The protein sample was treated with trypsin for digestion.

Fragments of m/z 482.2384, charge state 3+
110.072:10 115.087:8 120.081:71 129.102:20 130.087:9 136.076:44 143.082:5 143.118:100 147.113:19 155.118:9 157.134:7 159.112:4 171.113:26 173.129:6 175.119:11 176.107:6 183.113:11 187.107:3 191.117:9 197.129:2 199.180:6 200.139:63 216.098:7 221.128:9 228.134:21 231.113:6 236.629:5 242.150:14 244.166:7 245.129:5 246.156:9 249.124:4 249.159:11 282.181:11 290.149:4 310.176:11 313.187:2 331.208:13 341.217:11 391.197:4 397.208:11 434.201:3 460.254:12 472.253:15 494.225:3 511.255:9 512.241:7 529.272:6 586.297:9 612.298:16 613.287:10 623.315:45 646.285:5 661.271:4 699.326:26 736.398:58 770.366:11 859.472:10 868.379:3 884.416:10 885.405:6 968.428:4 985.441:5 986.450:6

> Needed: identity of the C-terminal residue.
Lysine [K].

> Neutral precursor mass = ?
By the relation M = (m/z − 1.00728) × 3, M is 1443.693 Da.

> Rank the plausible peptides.
GLAAFTNASTNSYK
Est. probability: 0.99

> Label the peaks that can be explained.
115.087 (AA-28 internal) | 120.081 (imm F) | 129.102 (y1-18) | 130.087 (y1-17) | 136.076 (imm Y) | 143.082 (AA internal) | 143.118 (a2) | 147.113 (y1) | 171.113 (b2) | 216.098 (TN internal) | 221.128 (FT-28 internal) | 231.113 (FT-18 internal) | 242.150 (b3) | 249.124 (FT internal) | 290.149 (AAF internal) | 310.176 (y2) | 313.187 (b4) | 391.197 (AAFT internal) | 397.208 (y3) | 434.201 (y8-17^2) | 460.254 (b5) | 494.225 (y4-17) | 511.255 (y4) | 612.298 (y5) | 699.326 (y6) | 770.366 (y7) | 884.416 (y8) | 968.428 (y9-17)